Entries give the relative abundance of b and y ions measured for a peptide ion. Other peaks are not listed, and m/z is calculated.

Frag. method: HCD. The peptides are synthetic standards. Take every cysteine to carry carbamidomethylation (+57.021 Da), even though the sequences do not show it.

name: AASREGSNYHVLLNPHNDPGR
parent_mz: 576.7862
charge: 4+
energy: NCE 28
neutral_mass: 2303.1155
ions:
  175.119: 7  # y1
  329.193: 100  # y3
  348.165: 3  # y6^2+
  396.691: 13  # y7^2+
  444.220: 9  # y4
  453.712: 4  # y8^2+
  456.909: 17  # y12^3+
  468.712: 3  # b9^2+
  510.254: 7  # y9^2+
  511.264: 10  # y13^3+
  537.242: 43  # b10^2+
  549.278: 7  # y14^3+
  558.263: 46  # y5
  566.797: 22  # y10^2+
  572.279: 28  # b6
  582.961: 12  # b16^3+
  586.776: 29  # b11^2+
  616.331: 27  # y11^2+
  620.975: 6  # b17^3+
  643.318: 13  # b12^2+
  659.311: 97  # b7
  659.317: 97  # b18^3+
  684.860: 10  # y12^2+
  695.322: 6  # y6
  699.860: 16  # b13^2+
  756.881: 36  # b14^2+
  773.354: 11  # b8
  792.375: 12  # y7
  805.408: 8  # b15^2+
  906.418: 4  # y8
  936.417: 18  # b9

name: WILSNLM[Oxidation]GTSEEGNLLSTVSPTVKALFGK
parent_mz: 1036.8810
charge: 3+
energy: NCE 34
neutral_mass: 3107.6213
ions:
  147.113: 10  # y1
  204.134: 24  # y2
  300.171: 100  # b2
  351.203: 34  # y3
  413.255: 22  # b3
  464.287: 17  # y4
  480.797: 16  # y9^2+
  500.287: 5  # b4
  524.313: 18  # y10^2+
  535.324: 33  # y5
  614.330: 10  # b5
  624.372: 5  # y12^2+
  663.419: 40  # y6
  667.888: 8  # y13^2+
  727.414: 14  # b6
  762.487: 10  # y7
  863.535: 7  # y8
  874.449: 11  # b7
  960.588: 63  # y9
  1032.518: 7  # b9
  1047.620: 76  # y10
  1118.097: 8  # y22^2+
  1146.688: 22  # y11
  1247.736: 22  # y12
  1305.178: 6  # y25^2+
  1334.768: 56  # y13
  1447.852: 24  # y14
  1548.700: 5  # b14

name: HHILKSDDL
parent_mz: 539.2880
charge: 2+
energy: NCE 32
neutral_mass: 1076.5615
ions:
  132.102: 27  # y1
  247.129: 51  # y2
  275.125: 100  # b2
  388.209: 39  # b3
  470.759: 94  # y8^2+
  473.741: 63  # b8^2+
  577.283: 48  # y5
  690.367: 71  # y6
  803.451: 60  # y7

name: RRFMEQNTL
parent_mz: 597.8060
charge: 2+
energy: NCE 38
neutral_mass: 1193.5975
ions:
  132.102: 45  # y1
  233.150: 54  # y2
  313.210: 17  # b2
  347.193: 25  # y3
  360.684: 100  # b5^2+
  424.713: 55  # b6^2+
  481.735: 95  # b7^2+
  532.259: 35  # b8^2+
  720.361: 50  # b5
  848.420: 21  # b6
  962.463: 13  # b7